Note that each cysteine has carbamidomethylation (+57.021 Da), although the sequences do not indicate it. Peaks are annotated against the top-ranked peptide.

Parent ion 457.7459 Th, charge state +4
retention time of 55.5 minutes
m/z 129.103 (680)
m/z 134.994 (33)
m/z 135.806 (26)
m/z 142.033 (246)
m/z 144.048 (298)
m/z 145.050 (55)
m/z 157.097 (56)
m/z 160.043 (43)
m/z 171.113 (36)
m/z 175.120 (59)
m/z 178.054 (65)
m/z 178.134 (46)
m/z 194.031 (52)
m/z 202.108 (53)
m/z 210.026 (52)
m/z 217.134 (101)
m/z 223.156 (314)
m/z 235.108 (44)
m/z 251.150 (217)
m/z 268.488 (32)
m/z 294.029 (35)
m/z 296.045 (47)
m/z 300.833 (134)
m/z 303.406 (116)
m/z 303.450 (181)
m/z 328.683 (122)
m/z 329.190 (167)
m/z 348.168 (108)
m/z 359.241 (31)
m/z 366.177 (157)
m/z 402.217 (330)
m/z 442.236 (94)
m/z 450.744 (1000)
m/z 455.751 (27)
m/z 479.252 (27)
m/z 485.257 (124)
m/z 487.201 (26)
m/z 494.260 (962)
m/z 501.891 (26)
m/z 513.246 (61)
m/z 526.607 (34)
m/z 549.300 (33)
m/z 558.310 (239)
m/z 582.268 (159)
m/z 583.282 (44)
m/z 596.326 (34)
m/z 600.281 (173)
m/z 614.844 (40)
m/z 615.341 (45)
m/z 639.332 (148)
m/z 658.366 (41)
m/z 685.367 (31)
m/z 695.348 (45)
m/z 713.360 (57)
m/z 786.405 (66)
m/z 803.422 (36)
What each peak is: 175.12 -> y1 +R, 329.19 -> y3 +PG, 328.68 -> y7++, 803.42 -> y8 +F, 402.22 -> y8++, 450.74 -> y9++ +P, 300.83 -> y9+++, 494.26 -> y10++ +S, 558.31 -> y11++ +K, 614.84 -> y12++ +L, 658.37 -> y13++ +S, 526.61 -> y15+++ +DF, 251.15 -> b2 +HI, 366.18 -> b3 +D, 513.25 -> b4 +F, 600.28 -> b5 +S, 713.36 -> b6 +L, 639.33 -> y7-NH3, 786.41 -> y8-NH3, 442.24 -> y9-NH3++, 485.26 -> y10-H2O++, 549.30 -> y11-H2O++, 348.17 -> b3-H2O, 582.27 -> b5-H2O, 695.35 -> b6-H2O, 455.75 -> b8-H2O++, 223.16 -> a2, 685.37 -> a6, 235.11 -> internal FS, 615.34 -> y12++ iso1
Ranking:
- HIDFSLKSPFGGGRPGR (prob. 99%)
Chemical formula: C82H126N26O22
Theoretical neutral mass: 1826.9540 Da
Intensity explained: 68%
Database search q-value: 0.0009
Source protein: Small ribosomal subunit protein uS4 (Dvir\GJ13353, B4LI64)
Protein positions: 157-173
Observed mass: 1826.954 Da
Order taken from the database: H1-I2, G11-R14, P15-G16

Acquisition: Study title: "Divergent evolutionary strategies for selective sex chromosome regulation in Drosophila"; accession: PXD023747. Taxonomy: Drosophila virilis. The sample: treatment: FLAG-only control pull-down; extract: anti-FLAG affinity purification, on-bead tryptic digest. Proteolytic enzyme: trypsin. The instrument in this experiment was Q Exactive HF; ions were fragmented by HCD.